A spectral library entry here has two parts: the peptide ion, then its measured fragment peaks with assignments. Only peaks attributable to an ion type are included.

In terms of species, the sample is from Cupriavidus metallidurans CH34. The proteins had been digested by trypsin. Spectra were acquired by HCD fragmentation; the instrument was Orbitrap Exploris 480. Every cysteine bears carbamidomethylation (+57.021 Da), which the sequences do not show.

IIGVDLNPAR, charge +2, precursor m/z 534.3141
129.1021	23	int(GV-CO)
141.1022	2	int(PA-CO)
143.1177	4	int(IG-CO)
157.0963	2	int(GV)
158.0924	2	y1-NH3
169.0971	3	int(PA)
171.1123	4	int(IG)
175.1188	13	y1
187.1076	3	int(VD-CO)
199.1804	60	a2
215.1019	5	int(VD)
227.1756	14	b2
272.1247	4	int(GVD)
284.1968	9	b3
326.1818	9	y3-NH3
343.2078	8	y3
385.2060	2	int(IGVD)
440.2238	3	y4-NH3
457.2530	6	y4
570.3350	25	y5
685.3640	22	y6
784.4349	6	y7
841.4522	100	y8
954.5379	10	y9
How sure: confident

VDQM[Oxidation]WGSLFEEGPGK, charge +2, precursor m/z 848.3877
159.0918	77	W immonium
215.1016	21	b2
301.1880	53	y3
343.1611	58	b3
358.2086	100	y4
391.1296	21	int(DQM[Oxidation])
469.2363	27	y5-H2O
487.2499	53	y5
490.1961	29	b4
616.2960	40	y6
677.3143	23	y12++
763.3688	50	y7
963.4802	26	y9
1020.5006	98	y10
1206.5765	62	y11
How sure: confident

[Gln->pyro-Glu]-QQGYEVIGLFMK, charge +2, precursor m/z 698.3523
147.1130	100	y1
240.0988	60	b2
278.1534	59	y2
297.1192	89	b3
318.1816	36	int(GLF)
350.1358	51	int(GYE)
425.2244	95	y3
432.1894	80	a4
460.1884	29	b4
589.2330	32	b5
595.3290	69	y5
708.4016	89	y6
807.4833	32	y7
936.5189	40	y8
How sure: confident

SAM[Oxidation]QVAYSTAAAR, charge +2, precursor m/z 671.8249
143.1174	2	int(VA-CO)
158.0928	2	y1-NH3
159.0757	10	b2
171.1126	2	int(VA)
175.1186	11	y1
219.0798	3	int(AM[Oxidation])
229.1294	3	y2-NH3
242.1143	4	b3-CH4SO
246.1553	3	y2
276.1009	25	int(M[Oxidation]Q)
288.1012	2	b3-H2O
300.1700	2	y3-NH3
306.1113	12	b3
317.1931	3	y3
370.1732	4	b4-CH4SO
388.2316	4	y4
434.1686	11	b4
469.2400	3	b5-CH4SO
489.2811	6	y5
505.2435	2	a5
515.2288	2	b5-H2O
516.2141	4	b5-NH3
533.2389	4	b5
576.3094	25	y6
739.3720	41	y7
792.3924	2	y8-H2O
810.4095	100	y8
909.4778	38	y9
1020.5103	8	y10-NH3
1037.5348	26	y10
How sure: confident

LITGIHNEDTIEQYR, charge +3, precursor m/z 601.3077
157.1083	3	y1-H2O
158.0927	5	y1-NH3
175.1190	17	y1
187.1443	6	int(IT-CO)
199.1802	100	a2
215.1385	4	int(IT)
227.1753	21	b2
251.1494	5	int(IH)
252.1092	15	int(HN)
308.1713	5	int(GIH)
321.1552	7	y2-NH3
338.1839	7	y2
409.2204	14	int(TGIH)
466.2394	15	y3
577.2694	4	y4-H2O
578.2574	2	y4-NH3
595.2826	34	y4
643.7980	4	y10-H2O++
652.7960	38	y10++
708.3641	12	y5
737.8526	5	y12++
779.8633	10	y13-NH3++
788.3730	25	y13++
809.4153	24	y6
924.4396	17	y7
993.4956	3	b9
1035.4640	5	y8-H2O
1053.4803	24	y8
1150.5084	10	y9-NH3
1167.5256	57	y9
1304.5909	19	y10
How sure: confident